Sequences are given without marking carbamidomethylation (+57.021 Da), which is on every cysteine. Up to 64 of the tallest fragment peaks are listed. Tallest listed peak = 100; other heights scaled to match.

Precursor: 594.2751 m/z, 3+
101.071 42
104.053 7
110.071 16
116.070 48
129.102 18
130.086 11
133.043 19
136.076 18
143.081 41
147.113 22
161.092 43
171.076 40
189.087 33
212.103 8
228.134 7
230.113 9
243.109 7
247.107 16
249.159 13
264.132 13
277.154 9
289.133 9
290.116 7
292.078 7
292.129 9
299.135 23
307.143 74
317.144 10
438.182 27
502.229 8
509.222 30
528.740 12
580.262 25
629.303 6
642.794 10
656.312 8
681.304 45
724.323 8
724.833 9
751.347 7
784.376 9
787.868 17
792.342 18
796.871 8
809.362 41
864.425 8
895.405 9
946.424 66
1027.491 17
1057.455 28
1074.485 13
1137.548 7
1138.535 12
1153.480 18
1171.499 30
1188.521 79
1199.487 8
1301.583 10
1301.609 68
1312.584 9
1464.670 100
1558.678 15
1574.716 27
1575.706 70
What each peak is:
101.071  imm. Q
104.053  imm. M
110.071  imm. H
129.102  y1-18
130.086  y1-17
133.043  imm. C(cam)
136.076  imm. Y
143.081  AA internal
147.113  y1
161.092  a2
171.076  b2-18
189.087  b2
212.103  TQ-18 internal
228.134  LN internal
230.113  TQ internal
243.109  NQ internal
249.159  YL-28 internal
264.132  QY-28 internal
277.154  YL internal
289.133  y2-18
290.116  y2-17
292.078  MC internal
292.129  QY internal
299.135  b3-18
307.143  y2
317.144  b3
438.182  y3
509.222  y4
528.740  y9-18^2+
580.262  y5
642.794  y11-17^2+
681.304  y6
724.323  y12-17^2+
787.868  y13-18^2+
792.342  y7-17
796.871  y13^2+
809.362  y7
946.424  y8
1057.455  y9-17
1074.485  y9
1171.499  y10-17
1188.521  y10
1301.609  y11
1464.670  y12
1574.716  y13-18
1575.706  y13-17
Peptide candidates: {"STQYLNQHQTAAMCK": "99%"}
Elemental formula: C73H117N23O25S2 | Monoisotopic mass: 1779.8032 Da | Backbone bonds with an ion: 13 of 14 | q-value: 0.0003 | Observed mass: 1779.803 Da | Order not fixed by the main ion series: S1-T2

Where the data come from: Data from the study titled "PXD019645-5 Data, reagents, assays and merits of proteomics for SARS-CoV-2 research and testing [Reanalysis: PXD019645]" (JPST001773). The peptides result from digestion with trypsin. Instrument used: Orbitrap Fusion Lumos.